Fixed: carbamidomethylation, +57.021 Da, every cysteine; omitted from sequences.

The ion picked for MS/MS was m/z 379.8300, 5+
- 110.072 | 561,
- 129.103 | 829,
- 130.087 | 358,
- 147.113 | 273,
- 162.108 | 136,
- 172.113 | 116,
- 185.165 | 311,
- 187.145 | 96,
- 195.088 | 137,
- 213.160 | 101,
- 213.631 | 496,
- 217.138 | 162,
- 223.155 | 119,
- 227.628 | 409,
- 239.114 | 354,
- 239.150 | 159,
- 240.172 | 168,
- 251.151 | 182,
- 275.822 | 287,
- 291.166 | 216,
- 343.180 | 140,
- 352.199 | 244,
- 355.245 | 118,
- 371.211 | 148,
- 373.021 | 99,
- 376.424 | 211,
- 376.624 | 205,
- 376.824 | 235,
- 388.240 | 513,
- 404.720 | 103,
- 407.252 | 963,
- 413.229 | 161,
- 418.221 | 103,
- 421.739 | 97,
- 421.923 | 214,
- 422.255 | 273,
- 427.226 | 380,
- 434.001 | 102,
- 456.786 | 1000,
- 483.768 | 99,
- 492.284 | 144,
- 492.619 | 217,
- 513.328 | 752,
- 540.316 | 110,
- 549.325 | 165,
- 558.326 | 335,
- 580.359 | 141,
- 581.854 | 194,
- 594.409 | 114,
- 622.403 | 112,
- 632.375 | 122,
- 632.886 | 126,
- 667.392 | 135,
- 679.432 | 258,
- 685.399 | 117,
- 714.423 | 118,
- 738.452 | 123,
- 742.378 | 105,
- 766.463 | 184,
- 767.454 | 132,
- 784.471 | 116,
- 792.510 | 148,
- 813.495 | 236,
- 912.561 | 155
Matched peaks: [(456.786, "y9(2+)"), (407.252, "y8(2+)"), (129.103, "b2(2+)"), (513.328, "y10(2+)"), (110.072, "imm H"), (388.240, "b3"), (427.226, "b7-NH3(2+)"), (130.087, "b3(3+)"), (239.114, "int TH"), (558.326, "y6"), (185.165, "int LV-CO"), (422.255, "y12(3+)+i"), (147.113, "y1"), (352.199, "int LTH"), (813.495, "y8"), (376.824, "precursor-NH3(5+)+2i"), (291.166, "y3"), (421.923, "y12(3+)"), (376.424, "precursor-NH3(5+)"), (376.624, "precursor-NH3(5+)+i"), (581.854, "y11(2+)"), (251.151, "int HL"), (240.172, "b2-NH3"), (912.561, "y9"), (371.211, "b3-NH3"), (492.284, "b8(2+)"), (632.375, "y12(2+)"), (223.155, "int HL-CO"), (355.245, "int VVR"), (714.423, "y7"), (540.316, "y6-H2O"), (213.160, "int LV"), (483.768, "b8-NH3(2+)")]
Suggested sequence: KKMMLTHLVVRPGLGSK, 0.99
Mods: none
Calculated monoisotopic mass: 1894.1009 Da
Explained intensity: 67%
Source protein: Chromodomain-helicase-DNA-binding protein 4 (CHD4, Q14839)
Residues: 1190-1206
Organism: Homo sapiens
Residues the ladder does not order: M4-L5, P12-L14, G15-S16

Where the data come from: Taxon: Homo sapiens. The protease here was trypsin. Fragmentation: HCD.